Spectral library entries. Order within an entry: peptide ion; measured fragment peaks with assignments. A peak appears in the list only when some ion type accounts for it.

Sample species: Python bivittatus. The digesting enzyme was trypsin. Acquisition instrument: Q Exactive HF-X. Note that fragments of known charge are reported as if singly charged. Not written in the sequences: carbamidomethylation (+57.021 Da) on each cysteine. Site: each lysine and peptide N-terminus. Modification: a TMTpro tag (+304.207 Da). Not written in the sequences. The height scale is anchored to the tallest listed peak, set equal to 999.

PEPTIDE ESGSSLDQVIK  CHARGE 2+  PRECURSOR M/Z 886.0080
244.093 12 int DQ
305.214 87 intact tag
406.262 33 a1
434.257 169 b1
451.320 419 y1
521.289 48 b2
564.404 227 y2
578.310 36 b3
637.347 18 a4
663.473 92 y3
665.343 62 b4
724.380 12 a5
734.364 23 b5-H2O
752.375 79 b5
773.520 18 y4-H2O
774.504 59 y4-NH3
791.532 142 y4
837.465 17 a6
847.447 22 b6-H2O
865.460 64 b6
906.559 66 y5
962.478 14 b7-H2O
980.486 306 b7
1019.642 29 y6
1080.549 26 a8
1090.531 18 b8-H2O
1106.675 29 y7
1108.544 206 b8
1179.621 45 a9
1189.599 21 b9-H2O
1193.708 15 y8
1207.613 226 b9
1250.730 25 y9
1320.697 146 b10
1337.764 62 y10
1771.010 999 precursor
Certainty: high

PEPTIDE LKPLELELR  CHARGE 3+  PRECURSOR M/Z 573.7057
158.093 105 y1-NH3
175.119 511 y1
271.176 109 y2-NH3
288.203 999 y2
305.214 176 intact tag
340.186 82 int PLE
390.303 95 a1
418.299 270 b1
530.330 266 y4
582.313 40 int PLELE
651.409 123 y8++
659.371 45 y5
850.600 332 b2
869.509 566 y7
1060.736 126 b4
1161.787 49 a5
1189.780 481 b5
1274.867 75 a6
1301.806 45 y8
1302.867 219 b6
1431.907 445 b7
Certainty: high